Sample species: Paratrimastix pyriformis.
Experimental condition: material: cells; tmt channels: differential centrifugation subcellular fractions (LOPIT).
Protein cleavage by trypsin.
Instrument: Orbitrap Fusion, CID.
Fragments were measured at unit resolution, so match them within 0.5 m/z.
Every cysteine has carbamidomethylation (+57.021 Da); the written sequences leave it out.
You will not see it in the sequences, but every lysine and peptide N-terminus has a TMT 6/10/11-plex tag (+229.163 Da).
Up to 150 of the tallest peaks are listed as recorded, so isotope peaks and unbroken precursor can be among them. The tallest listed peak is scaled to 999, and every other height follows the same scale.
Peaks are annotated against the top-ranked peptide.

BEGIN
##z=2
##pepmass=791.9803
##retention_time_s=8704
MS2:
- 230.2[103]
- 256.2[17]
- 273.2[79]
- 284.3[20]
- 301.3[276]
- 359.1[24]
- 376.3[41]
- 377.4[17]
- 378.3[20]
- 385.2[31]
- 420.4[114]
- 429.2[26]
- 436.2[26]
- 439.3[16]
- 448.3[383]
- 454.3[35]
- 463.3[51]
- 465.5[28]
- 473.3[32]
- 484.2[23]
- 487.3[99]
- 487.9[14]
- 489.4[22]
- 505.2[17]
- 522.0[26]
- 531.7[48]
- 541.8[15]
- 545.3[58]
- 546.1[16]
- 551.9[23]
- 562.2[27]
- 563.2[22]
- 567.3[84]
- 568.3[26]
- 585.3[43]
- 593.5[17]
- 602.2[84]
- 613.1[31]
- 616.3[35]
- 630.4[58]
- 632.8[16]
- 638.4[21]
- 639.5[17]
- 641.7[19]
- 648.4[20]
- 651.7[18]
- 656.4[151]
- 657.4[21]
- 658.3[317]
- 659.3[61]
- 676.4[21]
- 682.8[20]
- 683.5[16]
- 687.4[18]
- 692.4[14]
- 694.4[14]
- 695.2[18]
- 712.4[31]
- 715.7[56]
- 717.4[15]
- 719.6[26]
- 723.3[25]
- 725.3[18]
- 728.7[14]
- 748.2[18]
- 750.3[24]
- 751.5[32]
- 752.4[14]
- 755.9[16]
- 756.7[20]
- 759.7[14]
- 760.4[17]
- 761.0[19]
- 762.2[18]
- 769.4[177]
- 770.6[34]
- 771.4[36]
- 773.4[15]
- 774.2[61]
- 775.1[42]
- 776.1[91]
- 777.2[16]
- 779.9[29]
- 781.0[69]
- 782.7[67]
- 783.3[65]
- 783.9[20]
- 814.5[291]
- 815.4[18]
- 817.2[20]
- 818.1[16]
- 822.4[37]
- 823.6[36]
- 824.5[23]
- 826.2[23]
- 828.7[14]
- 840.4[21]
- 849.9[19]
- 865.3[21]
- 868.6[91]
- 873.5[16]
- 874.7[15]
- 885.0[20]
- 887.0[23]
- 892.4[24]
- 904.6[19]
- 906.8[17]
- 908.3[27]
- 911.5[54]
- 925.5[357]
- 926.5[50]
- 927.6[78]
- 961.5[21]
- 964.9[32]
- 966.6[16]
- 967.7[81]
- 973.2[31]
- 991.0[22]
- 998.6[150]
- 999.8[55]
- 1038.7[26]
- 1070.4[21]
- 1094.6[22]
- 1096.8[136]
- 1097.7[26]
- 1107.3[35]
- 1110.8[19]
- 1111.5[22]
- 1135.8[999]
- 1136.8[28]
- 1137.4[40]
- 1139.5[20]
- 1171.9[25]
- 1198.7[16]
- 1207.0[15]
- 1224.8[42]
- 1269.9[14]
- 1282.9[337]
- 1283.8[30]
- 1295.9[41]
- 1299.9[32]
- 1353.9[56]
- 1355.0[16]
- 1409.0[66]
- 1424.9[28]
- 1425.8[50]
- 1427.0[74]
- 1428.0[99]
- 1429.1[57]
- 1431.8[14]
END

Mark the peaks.
273.2: a1+ | 301.3: b1+ | 420.4: a2+ | 448.3: b2+ | 487.3: y4+ | 545.3: b3+ | 546.1: b3+ isotope | 616.3: y5+ | 658.3: b4+ | 659.3: b4+ isotope | 868.6: b6+ | 925.5: y8+ | 926.5: y8+ isotope | 967.7: b7+ | 1038.7: y9+ | 1096.8: b8+ | 1097.7: b8+ isotope | 1135.8: y10+ | 1136.8: y10+ isotope | 1224.8: b9+ | 1282.9: y11+ | 1283.8: y11+ isotope | 1295.9: b10+ | 1409.0: b11+

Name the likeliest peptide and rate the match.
{"AFPIPLVEQALR": "99%"}

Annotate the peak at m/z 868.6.
m/z 868.6, ion b6+, the first 6 residues (AFPIPL), charge 1+.

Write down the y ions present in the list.
y4, y5, y8, y9, y10 and y11.